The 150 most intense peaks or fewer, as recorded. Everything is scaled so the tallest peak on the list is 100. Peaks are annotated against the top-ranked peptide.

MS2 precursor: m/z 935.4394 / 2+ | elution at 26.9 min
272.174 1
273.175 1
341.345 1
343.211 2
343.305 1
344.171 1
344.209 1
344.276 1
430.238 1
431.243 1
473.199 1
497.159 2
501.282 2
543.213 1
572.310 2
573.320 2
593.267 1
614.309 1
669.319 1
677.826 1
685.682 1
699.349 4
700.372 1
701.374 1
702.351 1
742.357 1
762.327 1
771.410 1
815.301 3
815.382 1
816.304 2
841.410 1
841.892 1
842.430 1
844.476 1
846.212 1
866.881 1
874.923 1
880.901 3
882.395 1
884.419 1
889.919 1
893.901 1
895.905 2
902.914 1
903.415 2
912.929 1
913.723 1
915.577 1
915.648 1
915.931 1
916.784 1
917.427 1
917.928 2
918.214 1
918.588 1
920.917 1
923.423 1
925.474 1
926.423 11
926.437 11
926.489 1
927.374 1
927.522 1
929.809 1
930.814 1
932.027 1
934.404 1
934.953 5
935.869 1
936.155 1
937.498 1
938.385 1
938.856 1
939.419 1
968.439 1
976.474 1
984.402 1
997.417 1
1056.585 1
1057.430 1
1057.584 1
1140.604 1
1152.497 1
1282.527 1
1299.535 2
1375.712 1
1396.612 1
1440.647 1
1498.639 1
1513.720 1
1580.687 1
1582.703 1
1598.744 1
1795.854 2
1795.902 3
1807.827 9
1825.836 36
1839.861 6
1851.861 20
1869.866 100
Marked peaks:
m/z 272.174: y2
m/z 343.211: y3
m/z 430.238: y4
m/z 501.282: y5
m/z 572.310: y6
m/z 700.372: y7
m/z 771.410: y8
m/z 1056.585: y11
m/z 497.159: b5
m/z 927.374: b9
m/z 1440.647: b15
m/z 925.474: y10-H2O
m/z 926.489: y10-NH3
m/z 1795.854: y18-NH3
m/z 1152.497: b12-H2O
m/z 1580.687: b17-H2O
m/z 926.437: parent-H2O^2
m/z 1869.866: parent
m/z 701.374: y7+i
m/z 1057.584: y11+i
Possible sequences:
#1 GSAQEPGYLTAAQAASAPR with an aluminium ion in place of three protons (+23.958 Da) (unlocalised) - 40%

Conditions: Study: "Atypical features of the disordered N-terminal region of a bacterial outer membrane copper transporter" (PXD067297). Sample: Caulobacter vibrioides NA1000. Conditions of this sample: strain: NA1000; medium: PYE. Digestion was done with trypsin. Analysis was carried out on timsTOF Pro.